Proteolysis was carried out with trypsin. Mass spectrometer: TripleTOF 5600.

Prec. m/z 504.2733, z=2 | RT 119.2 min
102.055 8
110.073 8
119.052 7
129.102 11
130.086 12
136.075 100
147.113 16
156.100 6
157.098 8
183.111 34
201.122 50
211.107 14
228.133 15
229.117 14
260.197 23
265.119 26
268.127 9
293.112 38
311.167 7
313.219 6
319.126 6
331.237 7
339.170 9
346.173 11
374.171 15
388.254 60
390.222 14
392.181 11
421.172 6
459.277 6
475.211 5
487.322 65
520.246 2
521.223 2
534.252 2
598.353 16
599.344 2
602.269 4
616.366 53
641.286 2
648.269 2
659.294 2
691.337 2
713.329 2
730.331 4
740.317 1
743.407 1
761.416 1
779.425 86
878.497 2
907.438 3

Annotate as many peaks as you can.
147.11 is y1, 260.20 is y2, 331.24 is y3, 388.25 is y4, 487.32 is y5, 616.37 is y6, 779.43 is y7, 390.22 is y7(2+), 878.50 is y8, 229.12 is b2, 392.18 is b3, 521.22 is b4, 129.10 is y1-H2O, 130.09 is y1-NH3, 598.35 is y6-H2O, 599.34 is y6-NH3, 761.42 is y7-H2O, 211.11 is b2-H2O, 374.17 is b3-H2O, 659.29 is b6-H2O, 730.33 is b7-H2O, 102.06 is a1, 201.12 is a2, 157.10 is VG internal, 228.13 is VGA internal, 265.12 is YE-CO internal, 293.11 is YE internal, 136.08 is Imm-Y

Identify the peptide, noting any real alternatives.
- EVYEVGALK | 99%